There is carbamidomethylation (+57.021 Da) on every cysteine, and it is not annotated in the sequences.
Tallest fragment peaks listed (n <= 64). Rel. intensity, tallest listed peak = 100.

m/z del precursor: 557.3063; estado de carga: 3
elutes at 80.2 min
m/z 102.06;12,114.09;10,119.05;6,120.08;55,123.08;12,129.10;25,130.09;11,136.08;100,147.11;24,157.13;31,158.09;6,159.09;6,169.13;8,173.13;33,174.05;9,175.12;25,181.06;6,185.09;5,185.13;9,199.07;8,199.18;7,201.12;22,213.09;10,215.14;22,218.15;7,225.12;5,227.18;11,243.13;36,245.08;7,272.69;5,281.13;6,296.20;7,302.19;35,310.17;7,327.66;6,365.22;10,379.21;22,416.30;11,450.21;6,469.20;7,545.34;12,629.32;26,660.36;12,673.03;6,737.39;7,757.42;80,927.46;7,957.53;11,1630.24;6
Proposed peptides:
  EDLEIISIPDELRK | confident, 99%
Modifications: none
Molecular formula: C73H124N18O26
Theoretical neutral mass: 1668.8934 Da
Precursor error: +2.2 ppm
Intensity explained: 29%
Cleavages seen: 7 of 13
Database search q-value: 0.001
Source protein: Uncharacterized protein (PTTT1_LOCUS6797, A0A8J9SZC6)
Residues: 62-75
Measured neutral mass: 1668.897 Da
Assigned peaks:
ion	m/z
a1	102.06
y1-H2O	129.10
y1-NH3	130.09
y1	147.11
b2	245.08
y6++	379.21
y3	416.30
b4-H2O	469.20
y4	545.34
y5	660.36
y6	757.42
y8	957.53

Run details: Origin (species): Phaeodactylum tricornutum. Recorded for this sample: strain: Pt1 CCMP2561; material: cells; time: 7 days. Digestion enzyme: trypsin. Instrument: Q Exactive HF; fragmentation: HCD.